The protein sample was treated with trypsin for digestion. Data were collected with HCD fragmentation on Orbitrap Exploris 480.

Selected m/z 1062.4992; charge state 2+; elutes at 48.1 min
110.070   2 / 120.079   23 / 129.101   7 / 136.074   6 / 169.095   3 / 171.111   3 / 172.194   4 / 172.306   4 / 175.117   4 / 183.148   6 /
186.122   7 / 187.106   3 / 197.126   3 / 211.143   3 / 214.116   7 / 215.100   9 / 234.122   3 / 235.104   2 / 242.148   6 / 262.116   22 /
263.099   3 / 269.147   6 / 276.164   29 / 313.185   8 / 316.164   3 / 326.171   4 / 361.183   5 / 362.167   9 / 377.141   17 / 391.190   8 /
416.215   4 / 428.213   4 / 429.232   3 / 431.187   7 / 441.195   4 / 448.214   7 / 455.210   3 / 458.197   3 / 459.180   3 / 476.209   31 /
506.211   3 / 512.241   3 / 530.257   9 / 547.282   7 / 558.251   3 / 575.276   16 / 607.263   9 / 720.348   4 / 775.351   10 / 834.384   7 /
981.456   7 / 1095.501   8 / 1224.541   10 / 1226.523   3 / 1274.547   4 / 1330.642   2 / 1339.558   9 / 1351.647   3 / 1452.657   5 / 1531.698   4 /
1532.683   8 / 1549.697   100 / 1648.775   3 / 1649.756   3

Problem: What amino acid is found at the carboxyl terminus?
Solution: Arginine (R).

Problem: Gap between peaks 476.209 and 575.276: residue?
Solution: Spacing 99.067 -> valine (V), residue mass 99.068.

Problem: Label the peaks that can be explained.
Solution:
* 175.117 = y1 +R
* 276.164 = y2 +T
* 391.190 = y3 +D
* 506.211 = y4 +D
* 607.263 = y5 +T
* 720.348 = y6 +I
* 834.384 = y7 +N
* 981.456 = y8 +F
* 1095.501 = y9 +N
* 1224.541 = y10 +E
* 1339.558 = y11 +D
* 1452.657 = y12 +L
* 1549.697 = y13 +P
* 775.351 = y13++
* 1648.775 = y14 +V
* 215.100 = b2 +VD
* 362.167 = b3 +F
* 476.209 = b4 +N
* 575.276 = b5 +V
* 1531.698 = y13-H2O
* 1532.683 = y13-NH3
* 458.197 = b4-H2O
* 459.180 = b4-NH3
* 558.251 = b5-NH3
* 187.106 = a2
* 448.214 = a4
* 547.282 = a5
* 183.148 = internal-PL-CO
* 186.122 = internal-NV-CO
* 197.126 = internal-VP
* 211.143 = internal-PL
* 214.116 = internal-NV
* 234.122 = internal-FN-CO
* 235.104 = internal-DF-CO
* 262.116 = internal-FN
* 263.099 = internal-DF
* 361.183 = internal-FNV
* 377.141 = internal-DFN
* 455.210 = internal-PLDE
* 120.079 = immonium F

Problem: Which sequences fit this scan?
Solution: VDFNVPLDENFNITDDTR (confidence 99%)

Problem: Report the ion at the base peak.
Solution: m/z 1549.697 represents y13, namely the last 13 residues (PLDENFNITDDTR), charge 1+.